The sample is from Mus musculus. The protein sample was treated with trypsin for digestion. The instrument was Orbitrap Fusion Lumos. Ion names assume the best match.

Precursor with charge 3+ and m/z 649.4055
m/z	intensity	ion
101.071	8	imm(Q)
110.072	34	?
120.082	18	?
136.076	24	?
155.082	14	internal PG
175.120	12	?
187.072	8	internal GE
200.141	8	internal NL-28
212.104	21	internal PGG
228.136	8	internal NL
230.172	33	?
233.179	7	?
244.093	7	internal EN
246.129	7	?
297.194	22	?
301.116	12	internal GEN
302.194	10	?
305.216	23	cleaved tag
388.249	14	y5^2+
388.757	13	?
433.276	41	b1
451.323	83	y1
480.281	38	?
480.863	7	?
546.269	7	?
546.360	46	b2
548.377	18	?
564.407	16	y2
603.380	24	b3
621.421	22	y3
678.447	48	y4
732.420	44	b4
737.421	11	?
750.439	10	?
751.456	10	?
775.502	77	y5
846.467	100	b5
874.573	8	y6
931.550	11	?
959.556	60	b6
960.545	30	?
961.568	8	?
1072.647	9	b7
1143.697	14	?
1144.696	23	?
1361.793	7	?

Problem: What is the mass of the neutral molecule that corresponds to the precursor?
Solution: 1945.195 Da = 3 × (m/z − 1.00728).

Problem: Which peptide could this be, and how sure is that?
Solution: (+304.21)-QIGENLIVPGGIK(+304.21)
Assignment confidence: high

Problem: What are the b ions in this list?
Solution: b1, b2, b3, b4, b5, b6 and b7.

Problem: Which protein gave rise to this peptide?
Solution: Dihydropyrimidinase-related protein 4 (Dpysl4, O35098), residues 44 to 56.

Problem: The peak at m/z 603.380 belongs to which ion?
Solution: The signal at m/z 603.380 is annotated b3: the first 3 residues (QIG), charge 1+.